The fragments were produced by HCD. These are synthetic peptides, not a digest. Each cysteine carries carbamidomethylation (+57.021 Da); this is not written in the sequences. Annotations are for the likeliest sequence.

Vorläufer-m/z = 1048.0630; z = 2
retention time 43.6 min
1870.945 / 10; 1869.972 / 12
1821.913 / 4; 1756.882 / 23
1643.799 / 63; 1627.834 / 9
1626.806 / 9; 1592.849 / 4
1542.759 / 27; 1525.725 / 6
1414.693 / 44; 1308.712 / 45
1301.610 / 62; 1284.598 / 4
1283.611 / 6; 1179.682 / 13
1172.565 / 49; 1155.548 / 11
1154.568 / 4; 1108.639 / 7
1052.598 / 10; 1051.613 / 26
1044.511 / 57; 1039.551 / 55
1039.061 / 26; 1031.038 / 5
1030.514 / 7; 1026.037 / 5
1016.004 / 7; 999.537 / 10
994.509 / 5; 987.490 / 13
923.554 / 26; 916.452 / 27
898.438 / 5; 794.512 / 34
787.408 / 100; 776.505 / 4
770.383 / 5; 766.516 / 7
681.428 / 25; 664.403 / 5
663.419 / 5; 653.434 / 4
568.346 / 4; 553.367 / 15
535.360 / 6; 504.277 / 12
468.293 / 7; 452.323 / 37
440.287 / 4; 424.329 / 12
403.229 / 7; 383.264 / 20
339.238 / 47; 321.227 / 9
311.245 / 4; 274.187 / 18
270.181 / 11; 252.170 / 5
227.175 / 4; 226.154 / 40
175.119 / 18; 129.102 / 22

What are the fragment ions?
175.119 is y1, 274.187 is y2, 403.229 is y3, 504.277 is y4, 787.408 is y6, 916.452 is y7, 987.490 is y8, 1044.511 is y9, 1172.565 is y10, 1301.610 is y11, 1414.693 is y12, 1542.759 is y13, 1643.799 is y14, 1756.882 is y15, 1869.972 is y16, 999.537 is y17 2+, 226.154 is b2, 339.238 is b3, 452.323 is b4, 553.367 is b5, 681.428 is b6, 794.512 is b7, 923.554 is b8, 1051.613 is b9, 1108.639 is b10, 1179.682 is b11, 1308.712 is b12, 770.383 is y6-NH3, 898.438 is y7-H2O, 1155.548 is y10-NH3, 1283.611 is y11-H2O, 1525.725 is y13-NH3, 321.227 is b3-H2O, 535.360 is b5-H2O, 663.419 is b6-H2O, 664.403 is b6-NH3, 776.505 is b7-H2O, 311.245 is a3, 424.329 is a4, 653.434 is a6, 766.516 is a7, 1039.061 is parent-H2O 2+, 1039.551 is parent-NH3 2+, 227.175 is LI internal

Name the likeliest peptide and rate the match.
* PKLITQLEQGAEPWTEVR, probability 0.99

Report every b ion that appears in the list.
b2, b3, b4, b5, b6, b7, b8, b9, b10, b11 and b12.

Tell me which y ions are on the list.
y1, y2, y3, y4, y6, y7, y8, y9, y10, y11, y12, y13, y14, y15, y16 and y17.